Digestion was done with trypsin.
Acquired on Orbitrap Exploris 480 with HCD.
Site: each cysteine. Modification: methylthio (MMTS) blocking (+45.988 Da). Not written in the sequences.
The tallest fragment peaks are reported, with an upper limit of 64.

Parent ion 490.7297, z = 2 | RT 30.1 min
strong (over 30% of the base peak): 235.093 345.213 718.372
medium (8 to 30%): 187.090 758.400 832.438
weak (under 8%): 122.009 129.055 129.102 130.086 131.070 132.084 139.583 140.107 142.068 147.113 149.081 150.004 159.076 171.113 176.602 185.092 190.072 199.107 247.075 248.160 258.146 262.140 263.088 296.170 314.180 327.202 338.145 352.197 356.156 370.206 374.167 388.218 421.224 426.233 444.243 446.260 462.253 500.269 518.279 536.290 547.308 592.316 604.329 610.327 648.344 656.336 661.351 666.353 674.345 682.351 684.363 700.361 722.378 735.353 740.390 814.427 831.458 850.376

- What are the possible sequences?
  1. CIGGGTTPTK (prob. 99%)

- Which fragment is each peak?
  147.113 (y1); 248.160 (y2); 345.213 (y3); 446.260 (y4); 547.308 (y5); 604.329 (y6); 661.351 (y7); 718.372 (y8); 831.458 (y9); 263.088 (b2); 129.102 (y1-H2O); 130.086 (y1-NH3); 327.202 (y3-H2O); 700.361 (y8-H2O); 814.427 (y9-NH3); 122.009 (a1); 235.093 (a2); 159.076 (int(GT)); 171.113 (int(IG)); 199.107 (int(TP))

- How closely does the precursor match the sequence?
  The error is -1.9 ppm relative to the theoretical m/z of 490.7306.